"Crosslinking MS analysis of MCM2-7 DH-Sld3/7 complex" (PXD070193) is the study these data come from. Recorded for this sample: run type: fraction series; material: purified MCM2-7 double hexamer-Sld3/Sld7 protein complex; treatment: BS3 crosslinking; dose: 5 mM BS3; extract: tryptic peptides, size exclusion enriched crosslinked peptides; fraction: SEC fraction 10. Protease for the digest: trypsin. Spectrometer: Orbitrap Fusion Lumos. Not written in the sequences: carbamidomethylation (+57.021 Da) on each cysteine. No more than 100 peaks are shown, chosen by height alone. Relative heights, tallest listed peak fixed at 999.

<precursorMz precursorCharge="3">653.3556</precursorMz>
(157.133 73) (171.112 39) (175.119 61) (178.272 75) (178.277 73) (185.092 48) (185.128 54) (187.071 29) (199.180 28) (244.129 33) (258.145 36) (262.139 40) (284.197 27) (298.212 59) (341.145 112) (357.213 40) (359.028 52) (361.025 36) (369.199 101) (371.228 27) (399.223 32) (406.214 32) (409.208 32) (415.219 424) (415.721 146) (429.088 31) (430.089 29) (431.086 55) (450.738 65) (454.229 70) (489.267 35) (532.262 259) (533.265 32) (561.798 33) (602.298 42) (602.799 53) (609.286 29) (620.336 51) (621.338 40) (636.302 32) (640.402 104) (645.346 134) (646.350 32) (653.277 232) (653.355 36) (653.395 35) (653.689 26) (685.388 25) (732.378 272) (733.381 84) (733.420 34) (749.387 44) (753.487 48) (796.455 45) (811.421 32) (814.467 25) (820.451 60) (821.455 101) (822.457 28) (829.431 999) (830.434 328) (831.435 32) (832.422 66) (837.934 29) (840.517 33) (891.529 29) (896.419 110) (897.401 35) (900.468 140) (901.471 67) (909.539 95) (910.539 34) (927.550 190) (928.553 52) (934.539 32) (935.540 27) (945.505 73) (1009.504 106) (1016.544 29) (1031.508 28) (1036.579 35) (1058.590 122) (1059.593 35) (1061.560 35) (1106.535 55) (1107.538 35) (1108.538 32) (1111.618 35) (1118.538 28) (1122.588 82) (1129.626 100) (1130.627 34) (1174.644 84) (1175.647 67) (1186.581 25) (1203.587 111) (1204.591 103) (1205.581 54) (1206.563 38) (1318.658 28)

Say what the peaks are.
- y1 +R, 175.119
- y3 +GH, 369.199
- y4 +Y, 532.262
- y5 +I, 645.346
- y6 +S, 732.378
- y7 +P, 829.431
- y7(2+), 415.219
- y8 +A, 900.468
- y8(2+), 450.738
- y9 +M, 1031.508
- y10 +S, 1118.538
- y12 +IS, 1318.658
- y15(2+) +DKI, 837.934
- b2 +GI, 171.112
- b3 +I, 284.197
- b4 +D, 399.223
- b6 +KI, 640.402
- b7 +I, 753.487
- b8 +S, 840.517
- b9 +S, 927.550
- b10 +M, 1058.590
- b11 +A, 1129.626
- y7-18, 811.421
- y7-18(2+), 406.214
- b9-18, 909.539
- b11-18, 1111.618
- a4, 371.228
- p(3+), 653.355
- internal PS, 185.092
- internal DK, 244.129
- internal IDK, 357.213
- y7(2+)+i, 415.721
- y4+i, 533.265
- y5+i, 646.350
- p(3+)+i, 653.689
- y6+i, 733.381
- y7+i, 830.434
- y7+2i, 831.435
- y8+i, 901.471
- b9-18+i, 910.539
- b9+i, 928.553
- b10+i, 1059.593
- b11+i, 1130.627

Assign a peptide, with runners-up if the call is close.
GIIDKIISSMAPSIYGHR
ID confidence: confident, 99%

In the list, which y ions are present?
y1, y3, y4, y5, y6, y7, y8, y9, y10, y12 and y15.

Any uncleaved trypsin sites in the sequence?
1; cleavage was missed after K5.

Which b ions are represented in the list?
b2, b3, b4, b6, b7, b8, b9, b10 and b11.

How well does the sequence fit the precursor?
m/z (calc) = 653.3558; error = -0.3 ppm.